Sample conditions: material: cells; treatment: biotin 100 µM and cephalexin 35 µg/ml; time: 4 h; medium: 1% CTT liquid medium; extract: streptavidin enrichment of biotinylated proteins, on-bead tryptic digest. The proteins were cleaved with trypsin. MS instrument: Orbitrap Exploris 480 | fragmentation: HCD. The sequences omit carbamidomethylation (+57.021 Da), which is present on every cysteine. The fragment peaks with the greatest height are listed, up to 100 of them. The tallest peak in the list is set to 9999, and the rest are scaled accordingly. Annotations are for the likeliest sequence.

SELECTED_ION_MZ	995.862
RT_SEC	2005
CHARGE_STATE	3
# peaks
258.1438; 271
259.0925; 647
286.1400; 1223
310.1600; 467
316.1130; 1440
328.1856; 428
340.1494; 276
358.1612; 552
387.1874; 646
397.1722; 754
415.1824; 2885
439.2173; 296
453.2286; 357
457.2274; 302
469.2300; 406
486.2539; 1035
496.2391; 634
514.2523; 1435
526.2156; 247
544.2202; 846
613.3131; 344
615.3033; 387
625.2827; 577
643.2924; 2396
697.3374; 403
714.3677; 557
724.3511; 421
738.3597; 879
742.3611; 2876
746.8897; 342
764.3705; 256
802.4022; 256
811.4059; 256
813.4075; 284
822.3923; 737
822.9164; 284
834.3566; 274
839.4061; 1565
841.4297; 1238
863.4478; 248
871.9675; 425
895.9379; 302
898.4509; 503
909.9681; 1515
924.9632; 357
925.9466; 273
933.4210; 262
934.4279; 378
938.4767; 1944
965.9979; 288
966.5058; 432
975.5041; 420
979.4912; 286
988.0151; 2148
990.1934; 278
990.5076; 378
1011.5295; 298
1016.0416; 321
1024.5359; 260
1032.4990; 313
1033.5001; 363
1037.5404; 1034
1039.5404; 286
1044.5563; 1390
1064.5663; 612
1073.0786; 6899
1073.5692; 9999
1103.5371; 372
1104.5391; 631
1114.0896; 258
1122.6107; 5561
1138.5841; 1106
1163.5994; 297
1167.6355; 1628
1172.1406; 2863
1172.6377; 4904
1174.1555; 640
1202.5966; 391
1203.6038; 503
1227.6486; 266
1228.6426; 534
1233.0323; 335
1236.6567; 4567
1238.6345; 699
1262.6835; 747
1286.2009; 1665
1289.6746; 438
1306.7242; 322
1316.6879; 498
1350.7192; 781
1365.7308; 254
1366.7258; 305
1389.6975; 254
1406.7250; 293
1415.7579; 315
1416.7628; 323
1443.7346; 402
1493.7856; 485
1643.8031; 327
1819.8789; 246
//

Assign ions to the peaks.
{"a3": 258.14, "internal EE": 259.09, "b3": 286.14, "internal GEE": 316.11, "internal VEV": 328.19, "internal EEV-H2O": 340.15, "internal EEV": 358.16, "a4": 387.19, "b4-H2O": 397.17, "b4": 415.18, "y3": 453.23, "internal EVEV": 457.23, "a5": 486.25, "b5-H2O": 496.24, "b5": 514.25, "b6-H2O": 625.28, "b6": 643.29, "a7": 714.37, "b7-H2O": 724.35, "y6": 738.36, "b7": 742.36, "y11++": 746.89, "y12-NH3++": 802.40, "y7-NH3": 822.39, "y7": 839.41, "b8": 841.43, "b9": 898.45, "y14++": 909.97, "y8": 938.48, "b16-H2O++": 966.00, "b16-NH3++": 966.51, "y15-NH3++": 979.49, "y15++": 988.02, "parent-NH3+++": 990.19, "b10": 1011.53, "b17-NH3++": 1016.04, "b17++": 1024.54, "y9": 1037.54, "y16++": 1044.56, "y17-NH3++": 1064.57, "y17++": 1073.08, "y18-NH3++": 1114.09, "y18++": 1122.61, "y10": 1138.58, "b11": 1167.64, "y19++": 1172.14, "y19++ isotope": 1172.64, "y20-H2O++": 1227.65, "y20++": 1236.66, "y21++": 1286.20, "y22++": 1350.72, "b13": 1365.73, "b13 isotope": 1366.73, "y23-NH3++": 1406.73, "y24++": 1443.73, "b14": 1493.79}

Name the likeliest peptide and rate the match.
VGEEVEVVGLRPTQK[Biotin]TVVTGVEMFR
Assignment confidence: 90%

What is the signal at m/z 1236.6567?
The signal at m/z 1236.6567 is annotated y20++: the last 20 residues (EVVGLRPTQKTVVTGVEMFR), charge 2+.

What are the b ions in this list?
b3, b4, b5, b6, b7, b8, b9, b10, b11, b13, b14 and b17.

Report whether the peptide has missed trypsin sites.
Missed sites: 0.

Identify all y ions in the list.
y3, y6, y7, y8, y9, y10, y11, y14, y15, y16, y17, y18, y19, y20, y21, y22 and y24.